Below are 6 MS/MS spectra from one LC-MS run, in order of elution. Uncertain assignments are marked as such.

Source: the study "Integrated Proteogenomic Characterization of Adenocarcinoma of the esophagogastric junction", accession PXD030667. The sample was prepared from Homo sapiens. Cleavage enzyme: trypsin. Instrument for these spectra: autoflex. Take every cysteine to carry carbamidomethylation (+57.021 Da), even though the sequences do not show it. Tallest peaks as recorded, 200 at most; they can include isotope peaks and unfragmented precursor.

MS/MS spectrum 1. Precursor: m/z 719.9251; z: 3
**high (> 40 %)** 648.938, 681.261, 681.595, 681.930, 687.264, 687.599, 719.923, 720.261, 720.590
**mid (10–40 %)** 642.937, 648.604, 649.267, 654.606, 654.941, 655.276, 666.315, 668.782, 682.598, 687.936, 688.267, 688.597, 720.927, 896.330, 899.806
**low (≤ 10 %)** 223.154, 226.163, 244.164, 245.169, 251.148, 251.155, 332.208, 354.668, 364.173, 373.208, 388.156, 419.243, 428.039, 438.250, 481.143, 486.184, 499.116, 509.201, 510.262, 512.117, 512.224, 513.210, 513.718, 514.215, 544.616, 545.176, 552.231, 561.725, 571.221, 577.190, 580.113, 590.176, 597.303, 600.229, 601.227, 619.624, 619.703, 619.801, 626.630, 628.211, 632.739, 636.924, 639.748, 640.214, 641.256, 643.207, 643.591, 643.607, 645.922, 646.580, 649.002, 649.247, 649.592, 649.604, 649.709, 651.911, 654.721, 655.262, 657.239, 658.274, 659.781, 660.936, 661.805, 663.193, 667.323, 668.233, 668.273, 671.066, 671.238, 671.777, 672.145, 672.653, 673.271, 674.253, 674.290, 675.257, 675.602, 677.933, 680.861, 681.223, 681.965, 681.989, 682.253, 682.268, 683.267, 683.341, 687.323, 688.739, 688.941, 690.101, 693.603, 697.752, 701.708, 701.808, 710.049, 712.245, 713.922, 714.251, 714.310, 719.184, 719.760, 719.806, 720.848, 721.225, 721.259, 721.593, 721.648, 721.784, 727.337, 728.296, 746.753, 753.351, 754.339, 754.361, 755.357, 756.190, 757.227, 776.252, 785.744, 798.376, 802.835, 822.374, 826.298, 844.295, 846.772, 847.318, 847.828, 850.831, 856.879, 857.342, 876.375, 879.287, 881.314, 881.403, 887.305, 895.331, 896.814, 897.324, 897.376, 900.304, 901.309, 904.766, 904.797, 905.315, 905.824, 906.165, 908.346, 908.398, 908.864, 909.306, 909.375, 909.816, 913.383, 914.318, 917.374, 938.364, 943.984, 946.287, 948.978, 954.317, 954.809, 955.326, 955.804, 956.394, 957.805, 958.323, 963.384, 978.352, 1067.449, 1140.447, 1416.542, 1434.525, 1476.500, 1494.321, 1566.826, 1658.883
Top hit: HIVSNDSS[Phospho]DSDDES[Phospho]HEPK, 0.55; HIVSNDSS[Phospho]DS[Phospho]DDESHEPK, 0.30; HIVSNDSSDS[Phospho]DDES[Phospho]HEPK, 0.10
The fragments leave the site open.
Protein's organism: Homo sapiens
Precursor neutral mass: 2156.753 Da
Labelled peaks, taking the likeliest candidate: precursor+++ isotope at 720.261; precursor-H3PO4+++ at 687.264; precursor+++ at 719.923; precursor-H3PO4+++ isotope at 687.599; precursor+++ 2nd isotope at 720.590; precursor-H3PO4+++ 2nd isotope at 687.936; b6 at 666.315; precursor+++ 3rd isotope at 720.927; precursor-H3PO4+++ 3rd isotope at 688.267; a2 at 223.154; precursor-NH3+++ at 714.251; y15++ at 904.766; y16-H3PO4++ isotope at 905.824; y6-H3PO4++ at 354.668; y3 at 373.208; y16-H3PO4++ at 905.315; y16++ at 954.317; b2 at 251.148; b8-H3PO4 at 822.374; b6 isotope at 667.323; y10++ at 619.703; y2 at 244.164; b15-H3PO4++ at 844.295; b16++ at 957.805; y9-H3PO4++ at 513.210; precursor-H2O+++ at 713.922; y12-H3PO4++ at 697.752; b7 at 753.351; b4-H2O at 419.243; y8-H3PO4 at 938.364; b3-H2O at 332.208; y4 at 510.262; y10-H3PO4 at 1140.447

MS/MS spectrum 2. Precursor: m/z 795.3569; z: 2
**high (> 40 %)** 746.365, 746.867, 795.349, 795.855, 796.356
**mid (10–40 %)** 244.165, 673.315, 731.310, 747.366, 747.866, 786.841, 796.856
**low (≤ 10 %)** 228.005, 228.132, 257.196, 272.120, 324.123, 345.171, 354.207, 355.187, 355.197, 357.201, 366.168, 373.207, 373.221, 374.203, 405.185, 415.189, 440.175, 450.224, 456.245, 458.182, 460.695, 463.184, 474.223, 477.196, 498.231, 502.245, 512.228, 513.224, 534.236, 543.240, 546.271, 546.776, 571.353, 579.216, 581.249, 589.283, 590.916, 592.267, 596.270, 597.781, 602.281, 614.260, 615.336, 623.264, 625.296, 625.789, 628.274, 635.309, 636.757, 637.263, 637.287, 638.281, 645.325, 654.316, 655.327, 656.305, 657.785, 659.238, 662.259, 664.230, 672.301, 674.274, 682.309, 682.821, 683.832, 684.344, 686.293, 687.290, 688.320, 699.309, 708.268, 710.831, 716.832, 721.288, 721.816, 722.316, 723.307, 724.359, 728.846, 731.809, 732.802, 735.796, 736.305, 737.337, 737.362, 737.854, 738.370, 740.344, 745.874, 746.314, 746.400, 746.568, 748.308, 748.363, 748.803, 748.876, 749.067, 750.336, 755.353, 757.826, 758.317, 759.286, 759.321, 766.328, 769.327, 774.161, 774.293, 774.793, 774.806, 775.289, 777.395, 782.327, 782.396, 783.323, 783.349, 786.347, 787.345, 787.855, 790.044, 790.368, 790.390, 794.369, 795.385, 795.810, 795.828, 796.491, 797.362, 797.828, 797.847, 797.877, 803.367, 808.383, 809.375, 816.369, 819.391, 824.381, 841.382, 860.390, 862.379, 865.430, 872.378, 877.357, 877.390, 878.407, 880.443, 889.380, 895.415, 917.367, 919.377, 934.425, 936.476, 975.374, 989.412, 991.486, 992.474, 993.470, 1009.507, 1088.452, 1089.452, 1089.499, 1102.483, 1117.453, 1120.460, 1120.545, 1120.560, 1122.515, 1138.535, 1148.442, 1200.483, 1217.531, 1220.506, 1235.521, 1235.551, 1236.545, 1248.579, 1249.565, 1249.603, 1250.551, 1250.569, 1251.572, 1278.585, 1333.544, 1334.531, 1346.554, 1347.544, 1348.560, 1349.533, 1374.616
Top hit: KKDEGSYS[Phospho]LEEPK, 0.80; KKDEGS[Phospho]YSLEEPK, 0.20
The fragments leave the site open.
Protein's organism: Homo sapiens
Precursor neutral mass: 1588.699 Da
Labelled peaks, taking the likeliest candidate: precursor-H3PO4++ at 746.365; precursor-H3PO4++ isotope at 746.867; precursor-H3PO4++ 2nd isotope at 747.366; y2 at 244.165; precursor-H3PO4++ 3rd isotope at 747.866; y12++ at 731.310; precursor-NH3++ at 786.841; b12-H3PO4++ at 673.315; y12++ isotope at 731.809; b11 at 1346.554; b11-H3PO4 at 1248.579; y3 at 373.207; precursor-H2O++ at 786.347; y12-H3PO4++ at 682.309; y11-H3PO4 isotope at 1236.545; b2 at 257.196; y11-H3PO4 at 1235.551; y5 at 615.336; y9-H3PO4 at 991.486; b12++ at 722.316; y6 at 782.327; b7 at 808.383; b8-H3PO4 at 877.390; y4 at 502.245; y9 at 1089.452; b3-NH3 at 355.197; b3-H2O at 354.207; y6-H3PO4 at 684.344; b6 at 645.325; precursor-NH3++ isotope at 787.345; b7-H2O at 790.368; b10-NH3 at 1200.483; b9 at 1088.452; y11 at 1333.544; b8 at 975.374

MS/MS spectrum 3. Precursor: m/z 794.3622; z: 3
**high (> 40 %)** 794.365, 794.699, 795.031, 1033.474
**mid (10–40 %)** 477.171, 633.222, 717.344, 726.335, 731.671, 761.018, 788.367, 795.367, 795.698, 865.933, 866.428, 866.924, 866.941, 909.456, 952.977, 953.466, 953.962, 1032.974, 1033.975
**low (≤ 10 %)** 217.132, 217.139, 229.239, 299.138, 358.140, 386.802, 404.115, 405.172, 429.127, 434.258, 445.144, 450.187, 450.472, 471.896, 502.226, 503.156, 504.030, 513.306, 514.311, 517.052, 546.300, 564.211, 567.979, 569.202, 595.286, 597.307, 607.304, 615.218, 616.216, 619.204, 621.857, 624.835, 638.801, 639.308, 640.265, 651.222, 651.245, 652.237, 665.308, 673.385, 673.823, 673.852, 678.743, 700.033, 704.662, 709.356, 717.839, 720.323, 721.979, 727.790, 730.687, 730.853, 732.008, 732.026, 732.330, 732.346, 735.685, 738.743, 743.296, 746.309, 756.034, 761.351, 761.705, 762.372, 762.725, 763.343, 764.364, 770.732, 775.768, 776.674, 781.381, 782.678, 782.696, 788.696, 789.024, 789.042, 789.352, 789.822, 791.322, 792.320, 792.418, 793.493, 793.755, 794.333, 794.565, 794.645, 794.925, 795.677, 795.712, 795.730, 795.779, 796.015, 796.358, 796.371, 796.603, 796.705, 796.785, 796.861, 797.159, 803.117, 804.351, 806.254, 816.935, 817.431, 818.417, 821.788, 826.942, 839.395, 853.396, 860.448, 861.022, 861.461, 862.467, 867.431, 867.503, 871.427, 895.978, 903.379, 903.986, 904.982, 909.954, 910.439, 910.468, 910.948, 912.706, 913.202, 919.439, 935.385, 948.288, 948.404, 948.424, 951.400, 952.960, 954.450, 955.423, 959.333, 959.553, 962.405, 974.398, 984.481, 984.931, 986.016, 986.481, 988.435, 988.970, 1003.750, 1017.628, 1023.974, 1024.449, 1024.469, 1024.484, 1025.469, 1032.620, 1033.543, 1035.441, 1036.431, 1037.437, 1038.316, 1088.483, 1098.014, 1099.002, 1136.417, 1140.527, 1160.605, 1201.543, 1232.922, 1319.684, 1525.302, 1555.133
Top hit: TSQCSSPSLSASPGS[Phospho]PTRPQIR, 0.55; TSQCSSPSLSAS[Phospho]PGSPTRPQIR, 0.30
The fragments leave the site open.
Protein's organism: Homo sapiens
Precursor neutral mass: 2380.065 Da
Labelled peaks, taking the likeliest candidate: precursor+++ 2nd isotope at 795.031; precursor+++ isotope at 794.699; precursor+++ at 794.365; y19++ isotope at 1033.474; y16++ at 865.933; y19++ at 1032.974; y16++ isotope at 866.428; y20+++ at 731.671; precursor+++ 3rd isotope at 795.367; b6-H2O at 633.222; precursor-H2O+++ at 788.367; y19++ 2nd isotope at 1033.975; y17++ at 909.456; y16++ 2nd isotope at 866.924; y13++ at 717.344; b4 at 477.171; y18++ isotope at 953.466; y18++ 2nd isotope at 953.962; y7++ at 434.258; precursor-H2O+++ 2nd isotope at 789.024; y20+++ isotope at 732.008; y20+++ 2nd isotope at 732.346; y16-H3PO4++ isotope at 817.431; y16-H3PO4++ at 816.935; y16++ 3rd isotope at 867.431; y19-NH3++ at 1024.469; b6 at 651.245; y12-H3PO4++ at 624.835; y18++ at 952.960; y17-H3PO4++ at 860.448; y7 at 867.503; b11-H2O at 1088.483; precursor-H2O+++ 3rd isotope at 789.352; b19-H2O++ at 974.398; y13++ isotope at 717.839; y21++ at 1140.527; precursor-H2O+++ isotope at 788.696; y4 at 513.306; y12++ at 673.823; y17++ isotope at 909.954; b3-H2O at 299.138; y18-H3PO4++ at 903.986; y19-H2O++ at 1023.974; precursor-H3PO4+++ at 761.705; y12-NH3++ at 665.308; b9 at 948.404; b5 at 564.211; y19-H2O++ isotope at 1024.484; b10 at 1035.441

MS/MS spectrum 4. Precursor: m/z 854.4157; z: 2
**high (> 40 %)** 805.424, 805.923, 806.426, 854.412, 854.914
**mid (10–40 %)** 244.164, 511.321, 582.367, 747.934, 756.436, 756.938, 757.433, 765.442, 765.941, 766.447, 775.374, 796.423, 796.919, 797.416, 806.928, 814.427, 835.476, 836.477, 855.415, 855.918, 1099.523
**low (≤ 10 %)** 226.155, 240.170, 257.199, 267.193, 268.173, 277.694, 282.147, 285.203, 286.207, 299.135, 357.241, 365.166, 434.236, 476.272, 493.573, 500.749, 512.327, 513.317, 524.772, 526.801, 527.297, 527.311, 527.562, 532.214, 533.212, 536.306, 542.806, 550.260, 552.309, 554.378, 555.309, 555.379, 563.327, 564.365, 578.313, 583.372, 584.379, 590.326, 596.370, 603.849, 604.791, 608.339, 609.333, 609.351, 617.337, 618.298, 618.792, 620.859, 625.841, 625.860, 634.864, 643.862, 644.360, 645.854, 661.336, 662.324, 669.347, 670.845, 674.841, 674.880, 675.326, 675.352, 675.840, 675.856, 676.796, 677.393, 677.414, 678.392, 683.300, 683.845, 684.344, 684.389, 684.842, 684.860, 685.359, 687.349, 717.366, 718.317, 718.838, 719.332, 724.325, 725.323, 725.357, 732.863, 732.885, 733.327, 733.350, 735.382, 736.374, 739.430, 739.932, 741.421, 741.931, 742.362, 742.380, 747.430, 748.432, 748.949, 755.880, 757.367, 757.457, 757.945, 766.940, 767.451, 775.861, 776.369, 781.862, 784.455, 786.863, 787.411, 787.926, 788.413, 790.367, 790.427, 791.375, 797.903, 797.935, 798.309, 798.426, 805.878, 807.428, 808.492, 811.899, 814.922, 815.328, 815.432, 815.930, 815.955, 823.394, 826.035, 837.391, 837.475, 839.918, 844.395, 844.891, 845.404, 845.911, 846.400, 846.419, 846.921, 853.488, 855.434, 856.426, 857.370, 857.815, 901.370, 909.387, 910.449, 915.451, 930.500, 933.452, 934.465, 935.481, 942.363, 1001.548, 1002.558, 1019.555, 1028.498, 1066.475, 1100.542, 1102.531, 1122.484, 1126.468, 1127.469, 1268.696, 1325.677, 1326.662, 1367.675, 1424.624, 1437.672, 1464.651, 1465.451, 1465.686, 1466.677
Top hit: KRPSLPSS[Phospho]PS[Phospho]PGLPK, 0.98
Intensity explained: 60%
Backbone bonds with an ion: 7 of 14
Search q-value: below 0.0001
Protein's organism: Homo sapiens
Precursor neutral mass: 1706.817 Da
Labelled peaks: precursor++ isotope at 854.914; precursor++ at 854.412; precursor-H3PO4++ at 805.424; precursor-H3PO4++ isotope at 805.923; precursor-H3PO4++ 2nd isotope at 806.426; b8-H3PO4 at 835.476; y5 at 511.321; precursor++ 2nd isotope at 855.415; b5 at 582.367; precursor++ 3rd isotope at 855.918; y2 at 244.164; y7 at 775.374; precursor-H3PO4++ 3rd isotope at 806.928; b8-H3PO4 isotope at 836.477; b10-H3PO4 at 1099.523; b2 at 285.203; b13-H3PO4++ isotope at 684.344; y7-H3PO4 at 677.393; b8 at 933.452; b5 isotope at 583.372; b13-H3PO4++ at 683.845; precursor-H2O++ at 845.404; y7-H3PO4 isotope at 678.392; y5 isotope at 512.327; precursor-H2O++ isotope at 845.911; b2-NH3 at 268.173; y10 at 1126.468; a5 at 554.378; y7-H2O at 757.367; y14++ at 790.367; y2-H2O at 226.155; b8-H2O at 915.451; b5-H2O at 564.365; precursor-H2O++ 2nd isotope at 846.419; y10 isotope at 1127.469; precursor-H2O++ 3rd isotope at 846.921; b13 at 1464.651; a5 isotope at 555.379; b13-H3PO4++ 2nd isotope at 684.842; internal-PS[Phospho]PGL at 532.214; b2 isotope at 286.207; y8-H3PO4 at 844.395; b2-H2O at 267.193; b13-NH3++ at 724.325; b5 2nd isotope at 584.379; b10-H3PO4++ at 550.260; y10-H3PO4 at 1028.498; y14-NH3++ at 781.862; y8 at 942.363; b8-H3PO4 2nd isotope at 837.475

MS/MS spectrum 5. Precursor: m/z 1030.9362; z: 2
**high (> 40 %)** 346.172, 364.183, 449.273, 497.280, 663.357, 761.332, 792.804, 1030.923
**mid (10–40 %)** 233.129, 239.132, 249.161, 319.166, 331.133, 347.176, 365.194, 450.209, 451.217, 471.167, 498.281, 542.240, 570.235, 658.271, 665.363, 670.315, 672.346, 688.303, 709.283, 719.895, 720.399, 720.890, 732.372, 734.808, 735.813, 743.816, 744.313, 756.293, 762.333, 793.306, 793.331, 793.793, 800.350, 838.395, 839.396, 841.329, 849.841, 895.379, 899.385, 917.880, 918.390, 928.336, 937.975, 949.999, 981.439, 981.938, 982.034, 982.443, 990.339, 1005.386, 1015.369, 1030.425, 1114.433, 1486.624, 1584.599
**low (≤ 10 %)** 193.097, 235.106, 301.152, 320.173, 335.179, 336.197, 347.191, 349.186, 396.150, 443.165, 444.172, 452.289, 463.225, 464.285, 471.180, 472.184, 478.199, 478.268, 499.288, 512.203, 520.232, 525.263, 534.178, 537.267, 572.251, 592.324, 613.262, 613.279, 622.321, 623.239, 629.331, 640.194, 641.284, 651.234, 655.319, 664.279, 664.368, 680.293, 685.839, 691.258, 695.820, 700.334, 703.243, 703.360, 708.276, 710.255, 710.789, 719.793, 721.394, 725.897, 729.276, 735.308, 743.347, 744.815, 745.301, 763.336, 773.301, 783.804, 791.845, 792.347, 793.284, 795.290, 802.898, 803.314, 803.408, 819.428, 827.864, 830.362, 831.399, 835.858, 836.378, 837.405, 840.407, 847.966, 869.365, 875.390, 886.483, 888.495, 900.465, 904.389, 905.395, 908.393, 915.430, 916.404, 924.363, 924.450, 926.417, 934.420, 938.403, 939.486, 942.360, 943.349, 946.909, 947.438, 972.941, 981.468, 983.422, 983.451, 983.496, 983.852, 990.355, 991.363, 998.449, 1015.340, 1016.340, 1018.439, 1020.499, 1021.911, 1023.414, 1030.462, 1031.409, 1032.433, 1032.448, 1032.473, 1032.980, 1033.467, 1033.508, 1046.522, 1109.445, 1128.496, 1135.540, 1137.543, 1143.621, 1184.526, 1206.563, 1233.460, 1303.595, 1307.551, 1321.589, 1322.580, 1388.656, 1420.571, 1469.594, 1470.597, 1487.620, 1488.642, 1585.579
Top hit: ISYIPDEEVSS[Phospho]PS[Phospho]PPQR, 0.90
Intensity explained: 30%
Backbone bonds with an ion: 8 of 16
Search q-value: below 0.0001
Protein's organism: Homo sapiens
Precursor neutral mass: 2059.858 Da
Labelled peaks: b3-H2O at 346.172; y4 at 497.280; y6 at 761.332; y13++ at 792.804; y6-H3PO4 at 663.357; b3 at 364.183; y4 isotope at 498.281; y8 at 1015.369; y9 at 1114.433; y13 at 1584.599; y13-H3PO4++ at 743.816; b3-H2O isotope at 347.176; y13-H3PO4 at 1486.624; y14-H3PO4++ at 800.350; y13-H3PO4++ isotope at 744.313; y7 at 928.336; y6 isotope at 762.333; y13++ isotope at 793.306; a3 at 336.197; y13-H3PO4++ 2nd isotope at 744.815; y13-H3PO4 isotope at 1487.620; y6 2nd isotope at 763.336; y5 at 664.279; y13-H2O++ at 783.804; b9 at 1046.522; y4 2nd isotope at 499.288; y7-H3PO4 at 830.362; b8 at 947.438; precursor-H2O++ at 1021.911

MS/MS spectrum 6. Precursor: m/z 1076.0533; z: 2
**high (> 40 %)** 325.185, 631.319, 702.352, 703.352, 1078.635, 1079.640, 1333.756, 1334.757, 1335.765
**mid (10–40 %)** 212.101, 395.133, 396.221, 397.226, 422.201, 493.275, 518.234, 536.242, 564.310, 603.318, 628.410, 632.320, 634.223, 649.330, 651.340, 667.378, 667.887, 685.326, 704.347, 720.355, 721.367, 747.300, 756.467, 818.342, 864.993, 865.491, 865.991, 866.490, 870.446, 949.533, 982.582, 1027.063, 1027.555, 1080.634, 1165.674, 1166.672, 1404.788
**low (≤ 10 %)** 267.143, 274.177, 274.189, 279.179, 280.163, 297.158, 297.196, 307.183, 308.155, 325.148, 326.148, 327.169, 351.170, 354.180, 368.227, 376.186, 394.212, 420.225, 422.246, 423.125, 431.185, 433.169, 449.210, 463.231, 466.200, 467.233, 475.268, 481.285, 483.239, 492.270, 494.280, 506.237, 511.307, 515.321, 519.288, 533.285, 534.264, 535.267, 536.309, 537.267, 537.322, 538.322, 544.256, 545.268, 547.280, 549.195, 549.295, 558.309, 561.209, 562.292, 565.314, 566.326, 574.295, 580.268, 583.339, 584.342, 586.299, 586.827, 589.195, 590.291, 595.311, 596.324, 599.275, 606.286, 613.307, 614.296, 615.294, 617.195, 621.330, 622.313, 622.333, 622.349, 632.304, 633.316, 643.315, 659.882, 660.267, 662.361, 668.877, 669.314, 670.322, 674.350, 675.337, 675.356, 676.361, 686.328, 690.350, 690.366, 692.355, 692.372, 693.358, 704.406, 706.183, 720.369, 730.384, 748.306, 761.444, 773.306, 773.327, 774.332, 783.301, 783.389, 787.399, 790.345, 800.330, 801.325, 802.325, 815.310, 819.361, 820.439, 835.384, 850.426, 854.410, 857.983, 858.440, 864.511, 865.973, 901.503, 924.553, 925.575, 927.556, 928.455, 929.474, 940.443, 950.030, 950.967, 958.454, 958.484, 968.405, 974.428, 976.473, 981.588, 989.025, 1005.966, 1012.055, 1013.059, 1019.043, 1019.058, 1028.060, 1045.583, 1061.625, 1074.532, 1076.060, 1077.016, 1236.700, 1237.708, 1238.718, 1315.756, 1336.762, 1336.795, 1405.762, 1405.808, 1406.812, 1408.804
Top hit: S[Phospho]SPAPNLAPASPGPAQLQLVR, 0.55; SS[Phospho]PAPNLAPASPGPAQLQLVR, 0.45
The fragments leave the site open.
Protein's organism: Homo sapiens
Precursor neutral mass: 2150.092 Da
Labelled peaks, taking the likeliest candidate: y13 at 1333.756; y10 at 1078.635; y13 isotope at 1334.757; y10 isotope at 1079.640; y13 2nd isotope at 1335.765; internal-PNL at 325.185; internal-APNL at 396.221; internal-PAPNL at 493.275; internal-PAPNLA at 564.310; y14 at 1404.788; y17++ 2nd isotope at 865.991; y11 isotope at 1166.672; y17++ at 864.993; y17++ isotope at 865.491; b7-H3PO4 at 649.330; y17++ 3rd isotope at 866.490; y11 at 1165.674; precursor-H3PO4++ at 1027.063; b7 at 747.300; internal-APNL isotope at 397.226; b6-H3PO4 at 536.242; y10 2nd isotope at 1080.634; b6 at 634.223; b5-H3PO4 at 422.201; b8 at 818.342; y13++ at 667.378; y6 at 756.467; y5 at 628.410; a4 at 395.133; a8 at 790.345; b4-H3PO4 at 325.148; internal-PAPNL isotope at 494.280; y8 at 924.553; y2 at 274.189; internal-PAPNLA isotope at 565.314; y13 3rd isotope at 1336.762; b8-H3PO4 at 720.369; b8-NH3 isotope at 802.325; b8-NH3 at 801.325; y9 at 981.588; b4 at 423.125; b8-H2O at 800.330; y10-NH3 at 1061.625; b6-NH3 at 617.195; y4 at 515.321; y13-H2O at 1315.756; b7 isotope at 748.306; y12 isotope at 1237.708; y12 at 1236.700; y12 2nd isotope at 1238.718; y11++ at 583.339; b10-H2O at 968.405